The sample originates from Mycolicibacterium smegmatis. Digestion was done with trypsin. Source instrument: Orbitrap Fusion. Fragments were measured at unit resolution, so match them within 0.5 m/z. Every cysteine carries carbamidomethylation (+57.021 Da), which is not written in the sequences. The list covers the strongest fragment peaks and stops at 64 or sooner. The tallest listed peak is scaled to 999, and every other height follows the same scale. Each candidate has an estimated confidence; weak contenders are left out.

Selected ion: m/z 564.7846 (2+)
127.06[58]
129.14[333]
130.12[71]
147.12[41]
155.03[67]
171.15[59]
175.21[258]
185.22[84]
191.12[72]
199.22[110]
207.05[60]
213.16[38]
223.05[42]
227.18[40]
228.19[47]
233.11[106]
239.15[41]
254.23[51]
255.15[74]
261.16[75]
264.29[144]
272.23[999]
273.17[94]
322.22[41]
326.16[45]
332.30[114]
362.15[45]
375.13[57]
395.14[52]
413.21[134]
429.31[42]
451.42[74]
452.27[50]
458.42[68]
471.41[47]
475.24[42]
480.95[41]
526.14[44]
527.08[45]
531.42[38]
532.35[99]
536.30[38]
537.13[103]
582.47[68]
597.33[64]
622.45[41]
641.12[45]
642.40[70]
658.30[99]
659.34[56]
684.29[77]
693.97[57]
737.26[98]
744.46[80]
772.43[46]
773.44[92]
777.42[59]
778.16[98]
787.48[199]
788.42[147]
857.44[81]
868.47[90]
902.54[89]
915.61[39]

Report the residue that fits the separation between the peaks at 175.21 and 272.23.
The interval measures 97.02 and matches proline (P), residue mass 97.05.

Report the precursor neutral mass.
1127.555 Da, which is the difference m/z − 1.00728 multiplied by 2.

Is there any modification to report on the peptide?
The answer is no.

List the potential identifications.
IFALHCDPR, probability 0.99

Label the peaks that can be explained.
272.23 (y2), 175.21 (y1), 332.30 (b3), 233.11 (a2), 868.47 (y7), 857.44 (b7), 684.29 (y5), 261.16 (b2), 255.15 (y2-NH3), 582.47 (b5), 254.23 (y2-H2O)

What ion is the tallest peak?
m/z 272.23 = y2; the last 2 residues (PR), charge 1+.